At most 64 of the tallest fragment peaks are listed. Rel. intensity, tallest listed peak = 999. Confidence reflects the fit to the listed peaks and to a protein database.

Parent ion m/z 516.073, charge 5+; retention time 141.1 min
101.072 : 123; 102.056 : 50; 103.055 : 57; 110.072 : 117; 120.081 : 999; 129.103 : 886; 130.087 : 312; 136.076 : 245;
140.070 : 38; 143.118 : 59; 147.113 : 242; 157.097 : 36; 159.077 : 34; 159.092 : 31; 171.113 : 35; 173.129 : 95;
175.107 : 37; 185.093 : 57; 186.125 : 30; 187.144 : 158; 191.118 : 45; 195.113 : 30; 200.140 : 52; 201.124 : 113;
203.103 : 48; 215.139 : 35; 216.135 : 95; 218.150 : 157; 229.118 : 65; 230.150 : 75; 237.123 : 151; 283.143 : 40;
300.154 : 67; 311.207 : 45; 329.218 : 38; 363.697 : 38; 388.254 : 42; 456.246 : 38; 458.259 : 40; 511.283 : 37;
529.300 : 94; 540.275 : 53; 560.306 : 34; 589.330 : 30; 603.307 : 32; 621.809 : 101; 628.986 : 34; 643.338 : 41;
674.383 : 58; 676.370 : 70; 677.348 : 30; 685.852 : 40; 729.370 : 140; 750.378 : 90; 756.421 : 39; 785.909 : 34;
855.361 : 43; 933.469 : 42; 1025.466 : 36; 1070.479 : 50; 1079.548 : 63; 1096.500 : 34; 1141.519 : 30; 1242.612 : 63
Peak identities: 147.113 -> y1 +K | 218.150 -> y2 +A | 388.254 -> y4 +AV | 560.306 -> y6 +GD | 1079.548 -> y10 | 540.275 -> y10^2+ | 1242.612 -> y11 +Y | 621.809 -> y11^2+ | 685.852 -> y12^2+ +K | 729.370 -> y13^2+ +S | 785.909 -> y14^2+ +I | 230.150 -> b2 +TK | 329.218 -> b3 +V | 458.259 -> b4 +E | 529.300 -> b5 +A | 676.370 -> b6 +F | 129.103 -> y1-H2O | 130.087 -> y1-NH3 | 200.140 -> y2-H2O | 201.124 -> y2-NH3 | 677.348 -> y12-NH3^2+ | 311.207 -> b3-H2O | 511.283 -> b5-H2O | 143.118 -> AV-CO internal | 171.113 -> AV internal | 175.107 -> TT-CO internal | 185.093 -> TT-H2O internal | 187.144 -> TI-CO internal | 203.103 -> TT internal | 215.139 -> TI internal | 216.135 -> SK internal | 229.118 -> VE internal | 300.154 -> VEA internal | 101.072 -> imm(Q) | 102.056 -> imm(E) | 120.081 -> imm(F) | 136.076 -> imm(Y)
Matches:
* TKVEAFQTTISKYFSERGDAVAK (confidence 0.99)
Mods: none
Elemental formula: C115H182N30O37
Monoisotopic mass: 2575.3282 Da
From protein: Proteasome activator complex subunit 2 (PSME2, Q9UL46)
Protein positions: 155-177
Residues the ladder does not order: T1-K2, Q7-T9, F14-R17, G18-D19, A20-V21

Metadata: Taxonomy: Homo sapiens. Conditions of this sample: material: peripheral blood mononuclear cells; treatment: inflammatory stimulation; extract: cytoplasmic protein fraction; method: Q Exactive, shotgun LC-MS/MS. Enzyme: trypsin. Fragmentation was carried out by HCD.